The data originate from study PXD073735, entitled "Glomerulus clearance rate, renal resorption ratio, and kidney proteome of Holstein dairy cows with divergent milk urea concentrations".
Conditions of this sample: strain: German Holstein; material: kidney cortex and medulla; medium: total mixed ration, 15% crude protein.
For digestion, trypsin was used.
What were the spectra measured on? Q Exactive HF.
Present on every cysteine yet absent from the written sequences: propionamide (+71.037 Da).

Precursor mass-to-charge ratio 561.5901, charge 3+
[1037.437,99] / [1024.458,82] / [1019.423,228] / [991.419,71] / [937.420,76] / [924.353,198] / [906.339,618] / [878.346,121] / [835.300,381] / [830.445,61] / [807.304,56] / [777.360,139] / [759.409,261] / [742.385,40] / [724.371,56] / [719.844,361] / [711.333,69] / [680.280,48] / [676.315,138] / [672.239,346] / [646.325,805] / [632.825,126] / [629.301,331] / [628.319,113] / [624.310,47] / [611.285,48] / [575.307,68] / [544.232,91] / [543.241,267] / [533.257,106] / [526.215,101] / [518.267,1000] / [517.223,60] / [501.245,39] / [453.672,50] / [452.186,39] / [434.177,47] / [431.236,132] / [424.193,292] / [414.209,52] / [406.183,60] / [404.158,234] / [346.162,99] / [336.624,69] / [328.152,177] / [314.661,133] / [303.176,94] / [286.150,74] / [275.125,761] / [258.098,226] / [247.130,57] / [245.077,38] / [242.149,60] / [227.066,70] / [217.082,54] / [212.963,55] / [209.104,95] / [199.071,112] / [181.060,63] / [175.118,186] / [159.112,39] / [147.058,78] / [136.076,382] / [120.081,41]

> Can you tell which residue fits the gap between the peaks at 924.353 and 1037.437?
Measured gap 113.084 versus residue mass 113.084: a match to leucine or isoleucine (L/I).

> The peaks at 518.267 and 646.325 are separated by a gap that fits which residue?
With a residue mass of 128.059, glutamine (Q) matches the gap of 128.058.

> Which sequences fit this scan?
EDCDRYALQSQQR
Confidence in the match: 99%
Runners-up: n/a

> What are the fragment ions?
136.076 -> imm Y, 175.118 -> y(1), 217.082 -> a(2), 227.066 -> b(2)-H2O, 242.149 -> int. LQ, 245.077 -> b(2), 286.150 -> y(2)-NH3, 303.176 -> y(2), 314.661 -> y(5)-H2O++, 336.624 -> b(5)-H2O++, 414.209 -> y(3)-NH3, 431.236 -> y(3), 453.672 -> b(7)-H2O++, 501.245 -> y(4)-NH3, 518.267 -> y(4), 575.307 -> y(9)++, 624.310 -> y(10)-NH3++, 628.319 -> y(5)-H2O, 629.301 -> y(5)-NH3, 632.825 -> y(10)++, 646.325 -> y(5), 672.239 -> b(5)-H2O, 711.333 -> y(11)-NH3++, 719.844 -> y(11)++, 742.385 -> y(6)-NH3, 759.409 -> y(6), 777.360 -> y(12)++, 830.445 -> y(7), 835.300 -> b(6)-H2O, 906.339 -> b(7)-H2O, 924.353 -> b(7), 1019.423 -> b(8)-H2O, 1037.437 -> b(8)

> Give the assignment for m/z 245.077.
m/z 245.077, ion b(2), the first 2 residues (ED), charge 1+.

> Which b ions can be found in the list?
b2, b7 and b8.

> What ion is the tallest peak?
What appears at m/z 518.267 is y(4), namely the last 4 residues (SQQR), charge 1+.